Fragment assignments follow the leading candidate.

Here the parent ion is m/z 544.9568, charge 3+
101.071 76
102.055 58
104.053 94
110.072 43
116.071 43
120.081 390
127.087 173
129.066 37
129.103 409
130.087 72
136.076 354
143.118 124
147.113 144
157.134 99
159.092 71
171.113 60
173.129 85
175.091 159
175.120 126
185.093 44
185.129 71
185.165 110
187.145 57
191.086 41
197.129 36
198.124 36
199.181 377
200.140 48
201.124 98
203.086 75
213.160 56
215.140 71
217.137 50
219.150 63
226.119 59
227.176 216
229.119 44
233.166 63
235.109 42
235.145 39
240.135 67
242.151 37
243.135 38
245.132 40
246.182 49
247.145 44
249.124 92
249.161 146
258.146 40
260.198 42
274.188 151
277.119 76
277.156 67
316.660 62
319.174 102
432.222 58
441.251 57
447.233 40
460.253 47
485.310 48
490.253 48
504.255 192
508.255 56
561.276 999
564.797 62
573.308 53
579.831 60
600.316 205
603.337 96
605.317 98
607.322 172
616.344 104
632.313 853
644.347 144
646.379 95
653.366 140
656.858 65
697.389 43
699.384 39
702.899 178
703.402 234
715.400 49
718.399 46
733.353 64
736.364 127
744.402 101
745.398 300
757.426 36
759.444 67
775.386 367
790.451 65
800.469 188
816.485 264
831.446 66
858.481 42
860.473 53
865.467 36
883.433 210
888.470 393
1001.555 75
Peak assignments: 561.28 -> y6, 632.31 -> y7, 888.47 -> b8, 775.39 -> b7, 745.40 -> y8, 504.26 -> y5, 644.35 -> b6, 175.12 -> y1, 319.17 -> y3, 104.05 -> imm. M, 101.07 -> imm. Q, 1001.56 -> b9, 316.66 -> y7^2+, 102.06 -> imm. E, 573.31 -> b5, 860.47 -> a8, 200.14 -> b2, 858.48 -> y9, 447.23 -> y4, 242.15 -> int(LAG)
Top candidate: AKEMIAMLLAGGQGSR
Chance of being right: 0.99
Formula: C68H121N21O21S2
Theoretical neutral mass: 1631.8487 Da
Matched intensity: 34%
Bond coverage: 11 of 15
Neutral mass: 1631.849 Da
Order taken from the database: A1-K2, E3-I5, G14-S15

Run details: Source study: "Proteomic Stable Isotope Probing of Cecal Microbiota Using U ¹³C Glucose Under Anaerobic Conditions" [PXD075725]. Sample conditions: organism: mouse cecal microbiota; treatment: 100% U-13C glucose labelling; medium: deoxygenated M9 medium with 0.3 g/L sodium thioglycolate; setting: anaerobic incubation. Protease: trypsin. Instrument used: Orbitrap Fusion Lumos. Fragmentation used: HCD.